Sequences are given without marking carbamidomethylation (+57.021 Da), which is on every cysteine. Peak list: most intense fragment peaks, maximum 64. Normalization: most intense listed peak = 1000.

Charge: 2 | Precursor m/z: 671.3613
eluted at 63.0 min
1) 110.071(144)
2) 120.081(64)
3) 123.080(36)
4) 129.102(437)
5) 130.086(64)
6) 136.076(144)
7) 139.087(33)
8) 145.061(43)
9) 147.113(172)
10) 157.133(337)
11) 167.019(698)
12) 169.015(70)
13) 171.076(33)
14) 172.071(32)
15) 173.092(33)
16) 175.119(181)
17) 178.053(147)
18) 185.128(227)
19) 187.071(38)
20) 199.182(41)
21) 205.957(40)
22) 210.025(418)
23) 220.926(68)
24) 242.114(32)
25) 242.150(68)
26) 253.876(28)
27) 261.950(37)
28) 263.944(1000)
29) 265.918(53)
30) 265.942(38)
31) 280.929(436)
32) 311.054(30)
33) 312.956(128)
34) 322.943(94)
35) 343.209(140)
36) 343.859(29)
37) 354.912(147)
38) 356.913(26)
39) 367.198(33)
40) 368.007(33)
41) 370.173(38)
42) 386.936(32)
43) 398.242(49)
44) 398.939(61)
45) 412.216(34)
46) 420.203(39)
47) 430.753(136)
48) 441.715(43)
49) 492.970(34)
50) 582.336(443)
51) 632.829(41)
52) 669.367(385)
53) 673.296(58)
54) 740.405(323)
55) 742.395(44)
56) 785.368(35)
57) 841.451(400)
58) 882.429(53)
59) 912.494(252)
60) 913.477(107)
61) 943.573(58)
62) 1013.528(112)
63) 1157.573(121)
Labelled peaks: 175.119: y1, 343.209: y3, 582.336: y6, 669.367: y7, 740.405: y8, 841.451: y9, 912.494: y10, 1013.528: y11, 185.128: b2, 242.150: b3, 412.216: b5-H2O, 157.133: a2
Proposed sequence: ALGSTATASPAAPAR - 0.99
Mods: none
Chemical formula: C56H96N18O20
Intensity explained: 33%
Bond coverage: 10 of 14
Protein: Zinc finger protein 574 (ZNF574, Q6ZN55)
Organism: Homo sapiens
Residues the ladder does not order: A1-L2, P10-A12, P13-A14

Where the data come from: Organism(s): Homo sapiens. Experimental condition: strain: primary erythroid progenitor (CFU-E) cells; material: whole cell lysate; clinical group: healthy donor; treatment: unstimulated, growth factor deprived; method: label-free LC-MS/MS, Q Exactive. Ions fragmented via HCD.